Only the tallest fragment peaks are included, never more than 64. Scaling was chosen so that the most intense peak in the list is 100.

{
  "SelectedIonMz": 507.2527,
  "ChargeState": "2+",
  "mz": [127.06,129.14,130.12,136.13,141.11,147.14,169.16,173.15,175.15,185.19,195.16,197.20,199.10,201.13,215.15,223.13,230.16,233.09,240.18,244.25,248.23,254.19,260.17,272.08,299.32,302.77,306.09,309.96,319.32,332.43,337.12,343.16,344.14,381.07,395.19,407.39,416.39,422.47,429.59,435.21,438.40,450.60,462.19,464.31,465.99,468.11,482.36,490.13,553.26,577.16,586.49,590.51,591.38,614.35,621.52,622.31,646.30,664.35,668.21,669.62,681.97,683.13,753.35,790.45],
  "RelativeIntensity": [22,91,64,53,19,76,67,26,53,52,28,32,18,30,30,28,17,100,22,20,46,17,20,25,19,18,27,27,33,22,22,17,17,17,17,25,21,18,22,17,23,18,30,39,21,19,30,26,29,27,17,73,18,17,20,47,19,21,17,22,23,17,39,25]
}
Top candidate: M[Oxidation]IAEAYATK [confident]
Matched intensity: 27%; Backbone bonds with an ion: 6 of 8; Protein: Tetratricopeptide repeat protein 7B (Ttc7b, E9Q6P5); Order taken from the database: M1-I2, A3-E4
Ion assignments:
| m/z | ion |
|---|---|
| 129.14 | y1-H2O |
| 136.13 | Y immonium |
| 147.14 | y1 |
| 230.16 | y2-H2O |
| 233.09 | a2 |
| 248.23 | y2 |
| 319.32 | y3 |
| 482.36 | y4 |
| 553.26 | y5 |
| 753.35 | y7 |

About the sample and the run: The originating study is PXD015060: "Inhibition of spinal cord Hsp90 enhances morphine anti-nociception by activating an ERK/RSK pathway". Sample species: Mus musculus. Sample conditions: material: spinal cord lysate; extract: SDS-PAGE gel slice, in-gel trypsin digest. The mass spectrometer was Orbitrap Fusion Lumos. Expect fragment mass errors of up to 0.5 m/z.